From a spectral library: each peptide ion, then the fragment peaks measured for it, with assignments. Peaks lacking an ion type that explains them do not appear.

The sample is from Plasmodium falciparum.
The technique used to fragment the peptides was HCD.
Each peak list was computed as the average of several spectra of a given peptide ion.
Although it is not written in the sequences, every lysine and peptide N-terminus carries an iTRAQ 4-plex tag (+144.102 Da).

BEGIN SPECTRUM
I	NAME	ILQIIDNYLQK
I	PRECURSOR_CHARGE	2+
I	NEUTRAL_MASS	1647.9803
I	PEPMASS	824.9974
MZ;Abundance;Ion
136.076;541;Y immonium
145.108;581;intact tag
199.181;164;internal II-CO
201.123;90;internal ID-CO
227.175;154;internal II
229.118;92;internal ID
230.198;251;a_1
242.150;167;internal LQ
258.194;443;b_1
291.215;999;y_1
355.234;113;internal LQI
371.277;316;b_2
401.265;158;y_2-H2O
402.247;312;y_2-NH3
419.274;370;y_2
471.343;192;a_3
532.359;341;y_3
612.422;583;b_4
695.421;239;y_4
725.506;105;b_5
809.466;560;y_5
816.490;256;precursor-NH3++
840.536;232;b_6
924.491;443;y_6
1037.576;667;y_7
1117.639;135;b_8
1150.663;411;y_8
1261.697;136;y_9-NH3
1278.711;157;y_9
1391.801;294;y_10
END SPECTRUM
Estimated confidence: confident

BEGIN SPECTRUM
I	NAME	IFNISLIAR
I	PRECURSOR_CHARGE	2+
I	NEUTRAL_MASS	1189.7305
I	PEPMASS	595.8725
MZ;Abundance;Ion
145.108;258;intact tag
158.092;63;y_1-NH3
175.119;80;y_1
359.240;52;y_3
472.325;97;y_4
519.305;406;b_3
559.357;531;y_5
632.390;171;b_4
672.441;263;y_6
701.411;146;b_5-H2O
719.422;51;b_5
786.484;358;y_7
814.494;95;b_6-H2O
916.532;48;y_8-NH3
933.552;999;y_8
END SPECTRUM
Estimated confidence: confident

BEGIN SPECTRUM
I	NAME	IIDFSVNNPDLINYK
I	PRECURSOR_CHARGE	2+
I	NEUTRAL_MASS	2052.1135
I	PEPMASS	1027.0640
MZ;Abundance;Ion
136.076;169;Y immonium
145.109;486;intact tag
212.104;69;internal NP
213.087;115;internal PD
228.135;69;internal IN
229.094;49;internal NN
230.199;155;a_1
258.194;350;b_1
291.216;499;y_1
326.172;86;internal PDL
371.279;151;b_2
440.215;40;internal NPDL
454.280;326;y_2
486.306;999;b_3
551.294;82;y_3-NH3
568.323;519;y_3
605.383;133;a_4
633.375;267;b_4
681.408;215;y_4
692.418;30;a_5
702.396;322;b_5-H2O
716.365;55;internal PDLINY
720.407;224;b_5
794.492;255;y_5
801.463;132;b_6-H2O
819.475;25;b_6
933.522;102;b_7
989.549;63;y_7-NH3
1006.571;420;y_7
1047.565;77;b_8
1103.587;43;y_8-NH3
1120.612;93;y_8
1217.630;57;y_9-NH3
1234.664;91;y_9
END SPECTRUM
Estimated confidence: confident

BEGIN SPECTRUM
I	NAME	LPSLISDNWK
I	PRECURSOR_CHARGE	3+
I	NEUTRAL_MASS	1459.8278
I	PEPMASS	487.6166
MZ;Abundance;Ion
145.108;273;intact tag
159.092;395;W immonium
167.082;75;internal PS-H2O
175.072;64;internal SD-CO
185.092;101;internal PS
201.123;67;internal SL
203.067;120;internal SD
230.199;169;a_1
230.638;105;y_2-NH3++
239.150;69;y_2++
258.194;543;b_1
280.166;159;internal PSL-H2O
291.216;999;y_1
298.177;192;internal PSL
388.689;66;y_5-NH3++
414.284;220;a_3
424.269;402;b_3-H2O
442.280;667;b_3
460.267;67;y_2-NH3
477.296;555;y_2
481.941;61;precursor-NH3+++
498.293;63;internal PSLIS
527.369;313;a_4
537.353;647;b_4-H2O
555.364;831;b_4
574.311;237;y_3-NH3
591.339;354;y_3
668.449;140;b_5
689.339;146;y_4-NH3
706.365;148;y_4
775.385;59;y_5-H2O
776.372;286;y_5-NH3
793.398;360;y_5
END SPECTRUM
Estimated confidence: confident

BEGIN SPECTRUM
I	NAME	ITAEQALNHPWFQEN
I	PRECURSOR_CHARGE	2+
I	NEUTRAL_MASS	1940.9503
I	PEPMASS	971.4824
MZ;Abundance;Ion
110.072;999;H immonium
133.061;142;y_1
145.108;729;intact tag
230.199;254;a_1
235.119;217;internal HP
244.094;164;y_2-H2O
256.145;205;internal PW-CO
258.194;438;b_1
276.135;228;internal FQ
284.140;500;internal PW
359.242;149;b_2
373.137;122;y_3-NH3
405.177;229;internal FQE
430.279;304;b_3
431.208;241;internal PWF
559.269;185;internal PWFQ
559.323;719;b_4
561.805;417;b_9++
687.380;599;b_5
688.310;159;internal PWFQE
703.373;170;b_11++
758.420;909;b_6
820.362;550;y_6
840.936;181;b_13++
841.437;215;b_13++ iso1
871.500;362;b_7
985.544;516;b_8
986.564;149;b_8 iso1
1122.609;308;b_9
END SPECTRUM
Estimated confidence: confident

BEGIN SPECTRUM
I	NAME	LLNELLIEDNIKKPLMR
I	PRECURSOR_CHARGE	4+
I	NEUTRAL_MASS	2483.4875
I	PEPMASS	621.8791
MZ;Abundance;Ion
145.109;444;intact tag
175.119;192;y_1
230.199;162;a_1
243.134;60;internal EL
258.193;491;b_1
429.945;291;y_8+++
468.286;81;y_9+++
485.321;524;b_3
511.301;97;y_10+++
516.296;361;y_4
530.849;133;y_6++
548.997;274;y_11+++
586.690;207;y_12+++
587.393;64;y_7++
615.367;586;internal DNIK
644.414;652;y_8++
701.928;347;y_9++
757.442;175;y_10-H2O++
766.450;769;y_10++
788.493;87;y_5
822.991;999;y_11++
840.533;295;b_6
871.022;69;y_12-NH3++
879.533;495;y_12++
END SPECTRUM
Estimated confidence: confident